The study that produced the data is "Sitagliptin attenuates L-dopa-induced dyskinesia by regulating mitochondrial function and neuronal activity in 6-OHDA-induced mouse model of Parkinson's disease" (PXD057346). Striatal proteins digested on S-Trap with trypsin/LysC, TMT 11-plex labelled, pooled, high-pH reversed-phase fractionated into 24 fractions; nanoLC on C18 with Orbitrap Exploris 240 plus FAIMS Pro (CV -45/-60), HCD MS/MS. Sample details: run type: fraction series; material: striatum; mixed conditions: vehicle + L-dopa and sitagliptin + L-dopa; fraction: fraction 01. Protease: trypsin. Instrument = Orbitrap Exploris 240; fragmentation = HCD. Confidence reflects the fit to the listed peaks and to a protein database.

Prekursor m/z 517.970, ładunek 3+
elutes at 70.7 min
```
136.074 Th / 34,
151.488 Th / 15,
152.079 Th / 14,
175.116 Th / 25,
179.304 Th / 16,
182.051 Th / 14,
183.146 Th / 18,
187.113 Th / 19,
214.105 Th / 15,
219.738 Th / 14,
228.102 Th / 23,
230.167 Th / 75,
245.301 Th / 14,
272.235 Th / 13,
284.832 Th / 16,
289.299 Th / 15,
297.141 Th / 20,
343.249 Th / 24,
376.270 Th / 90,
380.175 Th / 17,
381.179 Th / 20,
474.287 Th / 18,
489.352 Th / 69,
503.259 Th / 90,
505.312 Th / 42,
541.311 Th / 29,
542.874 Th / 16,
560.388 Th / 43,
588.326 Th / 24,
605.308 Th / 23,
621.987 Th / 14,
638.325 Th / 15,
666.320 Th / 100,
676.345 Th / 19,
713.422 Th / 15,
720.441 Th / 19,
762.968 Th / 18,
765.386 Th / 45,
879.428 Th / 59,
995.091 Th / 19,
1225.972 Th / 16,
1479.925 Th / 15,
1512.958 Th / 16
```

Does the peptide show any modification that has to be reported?
Yes. Present: a TMT 6/10/11-plex tag on the N-terminus and a TMT 6/10/11-plex tag on K10.

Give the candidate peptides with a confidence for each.
[TMT6plex]-SADYVNLALK[TMT6plex]
ID confidence: firm, 99%

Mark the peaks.
666.320 -> b4; 376.270 -> y1; 503.259 -> b3; 230.167 -> cleaved tag; 489.352 -> y2; 879.428 -> b6; 765.386 -> b5; 560.388 -> y3; 136.074 -> imm Y; 638.325 -> a4

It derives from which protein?
Neurexin-3 (Nrxn3, Q6P9K9), residues 302 to 311 (not unique: other genes encoding it, 2).